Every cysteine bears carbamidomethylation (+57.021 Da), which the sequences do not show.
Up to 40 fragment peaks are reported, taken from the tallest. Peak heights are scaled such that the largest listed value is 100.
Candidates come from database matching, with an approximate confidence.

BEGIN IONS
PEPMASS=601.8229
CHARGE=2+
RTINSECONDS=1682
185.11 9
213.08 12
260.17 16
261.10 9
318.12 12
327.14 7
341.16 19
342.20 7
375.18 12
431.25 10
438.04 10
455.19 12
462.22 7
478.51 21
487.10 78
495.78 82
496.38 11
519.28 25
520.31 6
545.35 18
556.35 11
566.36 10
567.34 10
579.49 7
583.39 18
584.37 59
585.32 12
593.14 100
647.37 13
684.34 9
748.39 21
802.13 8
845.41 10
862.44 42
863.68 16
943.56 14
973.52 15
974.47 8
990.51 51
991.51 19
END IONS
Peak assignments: 260.17 y2 +LK; 375.18 y3 +D; 462.22 y4 +S; 519.28 y5 +G; 647.37 y6 +Q; 748.39 y7 +T; 862.44 y8 +N; 990.51 y9 +Q; 495.78 y9^2; 545.35 y10^2 +V; 213.08 b2 +LV; 341.16 b3 +Q; 455.19 b4 +N; 556.35 b5 +T; 684.34 b6 +Q; 943.56 b9 +GSD; 845.41 y8-NH3; 973.52 y9-NH3; 185.11 a2; 593.14 p-H2O^2; 520.31 y5 M+1; 974.47 y9-NH3 M+1; 991.51 y9 M+1
Top candidate: LVQNTQGSDLK [99%]
PTMs: none | Precursor mass error: +0.8 ppm | Bond coverage: 9 of 10 | Species: Thermaerobacillus caldiproteolyticus | Observed mass: 1201.631 Da

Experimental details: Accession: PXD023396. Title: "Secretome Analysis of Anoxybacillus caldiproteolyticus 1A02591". Sample from Thermaerobacillus caldiproteolyticus. Culture supernatant after 12 h at 55°C in casein medium; proteins precipitated with TCA/acetone, denatured in guanidine-HCl, reduced, alkylated, trypsin digested, ZipTip C18 desalted; LC-MS/MS on LTQ Orbitrap Elite. Digestion: trypsin. Fragmentation was carried out by CID, with LTQ Orbitrap Elite as the instrument. Fragment masses are of low resolution, good to about 0.5 m/z.